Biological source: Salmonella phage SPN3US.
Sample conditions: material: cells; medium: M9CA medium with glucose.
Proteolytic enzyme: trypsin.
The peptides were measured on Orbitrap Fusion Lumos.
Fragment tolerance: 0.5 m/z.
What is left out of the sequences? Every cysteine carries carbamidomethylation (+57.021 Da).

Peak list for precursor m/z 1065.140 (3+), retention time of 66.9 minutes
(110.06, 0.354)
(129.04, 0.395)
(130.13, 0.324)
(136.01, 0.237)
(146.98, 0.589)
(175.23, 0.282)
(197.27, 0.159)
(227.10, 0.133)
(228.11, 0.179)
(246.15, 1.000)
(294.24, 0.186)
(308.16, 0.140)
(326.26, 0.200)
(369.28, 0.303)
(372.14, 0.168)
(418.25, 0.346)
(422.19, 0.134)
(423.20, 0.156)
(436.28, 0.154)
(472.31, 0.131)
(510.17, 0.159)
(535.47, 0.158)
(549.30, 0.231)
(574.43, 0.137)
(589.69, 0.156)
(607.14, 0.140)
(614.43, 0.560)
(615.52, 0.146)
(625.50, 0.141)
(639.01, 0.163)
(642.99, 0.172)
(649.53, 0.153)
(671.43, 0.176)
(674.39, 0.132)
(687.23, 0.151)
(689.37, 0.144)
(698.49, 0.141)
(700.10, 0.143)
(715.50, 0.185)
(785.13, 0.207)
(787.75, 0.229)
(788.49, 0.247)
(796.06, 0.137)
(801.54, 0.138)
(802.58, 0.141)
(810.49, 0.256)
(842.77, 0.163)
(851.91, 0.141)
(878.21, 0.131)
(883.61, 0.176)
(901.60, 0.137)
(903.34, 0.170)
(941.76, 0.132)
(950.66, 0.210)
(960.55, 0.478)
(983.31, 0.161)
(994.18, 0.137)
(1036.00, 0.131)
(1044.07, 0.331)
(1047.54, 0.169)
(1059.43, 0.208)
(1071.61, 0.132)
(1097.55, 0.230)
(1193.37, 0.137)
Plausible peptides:
#1 CM(+15.99)QMAM(+15.99)HGVDTPIDYLNSHGTSTPVGDVK (tentative, 50%)
#2 CM(+15.99)QM(+15.99)AMHGVDTPIDYLNSHGTSTPVGDVK (tentative, 45%)
Observed mass: 3192.398 Da
Interpreted peaks, taking the likeliest candidate: {"110.06": "Imm-H", "129.04": "y1-H2O", "136.01": "Imm-Y", "146.98": "y1", "228.11": "y2-H2O", "246.15": "y2", "308.16": "b2", "418.25": "y4", "436.28": "b3", "549.30": "y11++ or b4-H2O", "614.43": "y6", "615.52": "y6 M+1", "715.50": "y7", "785.13": "b6", "787.75": "y15++", "801.54": "b14-H2O++", "802.58": "y8", "810.49": "b14++", "903.34": "y9", "950.66": "y18++", "960.55": "y10", "1059.43": "precursor-H2O+++", "1097.55": "y11", "1193.37": "b10"}